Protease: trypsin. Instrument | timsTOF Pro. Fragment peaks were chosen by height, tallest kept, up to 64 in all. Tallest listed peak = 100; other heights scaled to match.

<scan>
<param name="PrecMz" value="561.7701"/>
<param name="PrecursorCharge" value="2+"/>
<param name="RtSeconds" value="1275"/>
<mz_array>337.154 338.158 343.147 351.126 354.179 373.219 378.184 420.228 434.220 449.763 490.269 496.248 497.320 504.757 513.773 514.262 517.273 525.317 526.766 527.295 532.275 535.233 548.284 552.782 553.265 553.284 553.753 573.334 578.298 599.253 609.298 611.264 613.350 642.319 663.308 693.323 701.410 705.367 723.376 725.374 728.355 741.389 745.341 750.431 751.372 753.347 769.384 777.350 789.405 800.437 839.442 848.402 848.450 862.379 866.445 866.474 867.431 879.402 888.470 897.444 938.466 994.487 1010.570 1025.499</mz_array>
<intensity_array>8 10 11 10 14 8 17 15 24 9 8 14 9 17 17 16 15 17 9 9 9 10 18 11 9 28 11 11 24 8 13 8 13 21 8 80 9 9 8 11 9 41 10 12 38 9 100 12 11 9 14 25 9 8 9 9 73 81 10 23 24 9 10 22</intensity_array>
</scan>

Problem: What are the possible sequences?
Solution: DKWDTVC[Propionamide]GK
Estimated confidence: secure, 98%
Runners-up: none close

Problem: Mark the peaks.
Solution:
m/z 338.158: y6-H2O++
m/z 378.184: y3
m/z 578.298: y5
m/z 693.323: y6
m/z 745.341: b6
m/z 862.379: y7-NH3
m/z 879.402: y7

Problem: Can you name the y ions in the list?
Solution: y3, y5, y6 and y7.